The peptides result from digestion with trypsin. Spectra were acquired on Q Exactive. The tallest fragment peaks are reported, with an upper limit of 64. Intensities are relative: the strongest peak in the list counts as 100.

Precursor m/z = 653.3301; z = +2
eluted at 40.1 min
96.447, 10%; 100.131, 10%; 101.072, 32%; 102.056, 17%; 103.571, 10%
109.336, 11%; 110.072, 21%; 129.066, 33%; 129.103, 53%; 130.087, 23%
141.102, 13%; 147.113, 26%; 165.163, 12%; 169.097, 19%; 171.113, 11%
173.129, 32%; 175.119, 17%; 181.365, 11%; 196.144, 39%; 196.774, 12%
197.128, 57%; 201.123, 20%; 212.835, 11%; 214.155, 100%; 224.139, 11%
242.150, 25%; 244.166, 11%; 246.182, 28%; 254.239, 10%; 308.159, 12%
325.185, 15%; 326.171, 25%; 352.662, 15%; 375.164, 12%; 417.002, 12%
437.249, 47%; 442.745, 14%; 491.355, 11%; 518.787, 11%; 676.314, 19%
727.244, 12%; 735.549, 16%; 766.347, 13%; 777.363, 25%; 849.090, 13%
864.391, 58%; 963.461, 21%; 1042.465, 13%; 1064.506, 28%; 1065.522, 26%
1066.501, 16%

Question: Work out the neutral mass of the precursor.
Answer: It is 1304.646 Da, since (m/z − 1.00728) × 2 gives that value.

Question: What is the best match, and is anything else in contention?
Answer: QITVSTDDAEVK
How sure: 99%
Not ruled out: -

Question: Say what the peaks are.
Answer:
  101.072 a1
  102.056 immonium E
  129.103 y1-H2O
  130.087 y1-NH3
  147.113 y1
  173.129 TV-CO internal
  201.123 TV internal
  214.155 a2
  224.139 b2-H2O
  242.150 b2
  246.182 y2
  325.185 b3-H2O
  326.171 b3-NH3
  676.314 y6
  777.363 y7
  864.391 y8
  963.461 y9
  1042.465 b10-H2O
  1064.506 y10